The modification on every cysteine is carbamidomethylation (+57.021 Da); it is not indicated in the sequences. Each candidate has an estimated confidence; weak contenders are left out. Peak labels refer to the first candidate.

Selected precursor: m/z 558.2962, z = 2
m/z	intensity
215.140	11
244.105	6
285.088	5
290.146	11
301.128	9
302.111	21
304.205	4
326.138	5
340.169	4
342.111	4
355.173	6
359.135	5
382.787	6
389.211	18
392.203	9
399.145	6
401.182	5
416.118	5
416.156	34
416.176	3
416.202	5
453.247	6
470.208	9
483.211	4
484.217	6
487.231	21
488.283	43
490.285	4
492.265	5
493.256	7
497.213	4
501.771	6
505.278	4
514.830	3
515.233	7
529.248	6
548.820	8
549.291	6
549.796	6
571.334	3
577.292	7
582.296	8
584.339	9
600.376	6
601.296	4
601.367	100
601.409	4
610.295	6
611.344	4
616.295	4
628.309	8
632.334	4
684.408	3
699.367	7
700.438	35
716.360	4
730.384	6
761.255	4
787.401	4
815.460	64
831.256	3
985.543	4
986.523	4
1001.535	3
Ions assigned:
ion	m/z
y5	601.367
y7	815.460
y4	488.283
y6	700.438
b4	416.156
a5	487.231
int. WD	302.111
y3	389.211
y2	290.146
y5-NH3	584.339
b3	301.128
b6	628.309
b5	515.233
p-H2O++ 13C	549.796
b6-H2O	610.295
p-H2O++	549.291
y8-H2O++	492.265
int. WDV	401.182
int. GWD	359.135
b5-H2O	497.213
y8	1001.535
Assignment: GGWDVLVVDR
Probability: 0.99
Modifications: none
Matched intensity: 65%
Bond coverage: 7 of 9
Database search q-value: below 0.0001
Source protein: Two-component response regulator (CCNA_02845, A0A0H3CD88)
Position in protein: 43-52
Taxon: Caulobacter vibrioides
Order not fixed by the main ion series: D9-R10

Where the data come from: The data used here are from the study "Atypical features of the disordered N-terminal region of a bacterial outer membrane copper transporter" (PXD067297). Sample source (organism): Caulobacter vibrioides NA1000. Sample conditions: strain: NA1000; medium: PYE. Proteolytic enzyme: trypsin. Acquisition instrument: timsTOF Pro.